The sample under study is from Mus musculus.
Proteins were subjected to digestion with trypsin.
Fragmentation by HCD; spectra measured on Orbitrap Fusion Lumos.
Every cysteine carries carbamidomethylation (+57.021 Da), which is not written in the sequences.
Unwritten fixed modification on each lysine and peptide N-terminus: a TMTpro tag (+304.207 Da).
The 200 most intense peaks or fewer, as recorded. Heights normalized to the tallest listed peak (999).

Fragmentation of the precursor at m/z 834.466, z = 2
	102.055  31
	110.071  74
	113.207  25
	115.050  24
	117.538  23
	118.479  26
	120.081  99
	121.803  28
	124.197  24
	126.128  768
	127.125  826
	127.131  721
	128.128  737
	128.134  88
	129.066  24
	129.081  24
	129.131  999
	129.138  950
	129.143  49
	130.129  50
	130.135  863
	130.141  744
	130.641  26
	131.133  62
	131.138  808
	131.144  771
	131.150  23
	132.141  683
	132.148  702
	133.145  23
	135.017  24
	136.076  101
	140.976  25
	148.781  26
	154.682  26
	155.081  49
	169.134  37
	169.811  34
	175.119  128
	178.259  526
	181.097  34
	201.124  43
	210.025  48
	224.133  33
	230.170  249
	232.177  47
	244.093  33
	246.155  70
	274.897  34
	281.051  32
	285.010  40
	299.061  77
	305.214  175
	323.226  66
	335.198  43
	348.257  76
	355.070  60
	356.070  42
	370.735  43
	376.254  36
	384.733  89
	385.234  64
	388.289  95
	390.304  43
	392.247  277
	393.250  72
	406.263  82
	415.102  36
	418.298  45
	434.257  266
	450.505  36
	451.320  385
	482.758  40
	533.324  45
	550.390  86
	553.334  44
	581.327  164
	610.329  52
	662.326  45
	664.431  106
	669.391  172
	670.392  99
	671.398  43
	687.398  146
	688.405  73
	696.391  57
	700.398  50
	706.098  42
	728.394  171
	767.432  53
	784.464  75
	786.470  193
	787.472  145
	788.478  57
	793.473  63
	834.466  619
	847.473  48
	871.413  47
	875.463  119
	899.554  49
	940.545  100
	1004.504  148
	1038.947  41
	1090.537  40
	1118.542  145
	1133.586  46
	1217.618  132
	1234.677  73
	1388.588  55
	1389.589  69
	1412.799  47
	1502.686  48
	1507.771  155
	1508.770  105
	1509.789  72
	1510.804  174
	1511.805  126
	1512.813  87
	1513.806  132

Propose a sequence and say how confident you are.
EFFFENVK 99%

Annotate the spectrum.
102.055 = immonium E, 120.081 = immonium F, 126.128 = reporter ion, 127.125 = reporter ion, 127.131 = reporter ion, 128.128 = reporter ion, 128.134 = reporter ion, 129.131 = reporter ion, 129.138 = reporter ion, 129.143 = reporter ion, 130.129 = reporter ion, 130.135 = reporter ion, 130.141 = reporter ion, 131.133 = reporter ion, 131.138 = reporter ion, 131.144 = reporter ion, 131.150 = reporter ion, 132.141 = reporter ion, 132.148 = reporter ion, 133.145 = reporter ion, 305.214 = cleaved tag, 406.263 = a1, 434.257 = b1, 451.320 = y1, 550.390 = y2, 553.334 = a2, 581.327 = b2, 664.431 = y3, 700.398 = a3, 728.394 = b3, 793.473 = y4, 834.466 = precursor^2, 847.473 = a4, 875.463 = b4, 940.545 = y5, 1004.504 = b5, 1118.542 = b6, 1217.618 = b7, 1234.677 = y7

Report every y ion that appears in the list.
y1, y2, y3, y4, y5 and y7.